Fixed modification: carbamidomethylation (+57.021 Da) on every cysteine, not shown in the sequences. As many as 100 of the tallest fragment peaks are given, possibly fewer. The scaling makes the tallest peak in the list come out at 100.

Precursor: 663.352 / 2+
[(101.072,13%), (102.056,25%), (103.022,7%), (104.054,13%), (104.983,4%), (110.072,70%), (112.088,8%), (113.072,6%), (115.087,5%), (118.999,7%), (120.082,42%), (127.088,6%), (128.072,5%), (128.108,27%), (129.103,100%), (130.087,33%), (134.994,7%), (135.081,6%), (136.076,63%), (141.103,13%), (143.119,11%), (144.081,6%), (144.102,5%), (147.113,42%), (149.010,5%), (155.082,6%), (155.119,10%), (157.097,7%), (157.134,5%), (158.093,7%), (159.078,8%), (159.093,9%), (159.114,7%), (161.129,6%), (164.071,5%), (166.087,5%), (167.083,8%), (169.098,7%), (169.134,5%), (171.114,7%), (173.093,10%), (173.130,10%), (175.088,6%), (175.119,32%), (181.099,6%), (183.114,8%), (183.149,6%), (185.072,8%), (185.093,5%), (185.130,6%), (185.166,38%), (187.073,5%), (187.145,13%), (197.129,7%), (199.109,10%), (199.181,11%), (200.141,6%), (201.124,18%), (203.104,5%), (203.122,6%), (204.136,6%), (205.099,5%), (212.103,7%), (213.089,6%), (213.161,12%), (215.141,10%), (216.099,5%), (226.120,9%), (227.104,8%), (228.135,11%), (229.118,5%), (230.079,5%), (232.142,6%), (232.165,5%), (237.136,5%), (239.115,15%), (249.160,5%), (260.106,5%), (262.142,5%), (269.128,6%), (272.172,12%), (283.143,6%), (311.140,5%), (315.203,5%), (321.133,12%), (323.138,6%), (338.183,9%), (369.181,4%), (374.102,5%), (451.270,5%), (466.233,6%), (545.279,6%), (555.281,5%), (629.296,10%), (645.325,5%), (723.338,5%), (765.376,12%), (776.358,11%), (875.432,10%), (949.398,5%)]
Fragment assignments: 110.072 imm(H), 120.082 imm(F), 129.103 y1-H2O, 130.087 y1-NH3, 136.076 imm(Y), 147.113 y1, 185.166 a2, 213.161 b2, 262.142 y2, 338.183 int. VTH, 451.270 b4, 466.233 y4, 629.296 y5, 776.358 y6, 875.432 y7
Peptide candidates:
- LVTHVFYGFDK - 0.99
PTMs: none; Backbone bonds with an ion: 7 of 10; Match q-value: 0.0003; Protein match: NADP-dependent isopropanol dehydrogenase (adh, Q1Q2Z1); Taxon: Kuenenia stuttgartiensis

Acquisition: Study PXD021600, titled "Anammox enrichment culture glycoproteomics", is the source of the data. The study covers Candidatus Kuenenia stuttgartensis and Candidatus Brocadia sapporoensis. Sample details: material: enrichment culture biomass. The proteins had been digested by trypsin. Instrument and fragmentation method: Q Exactive, HCD.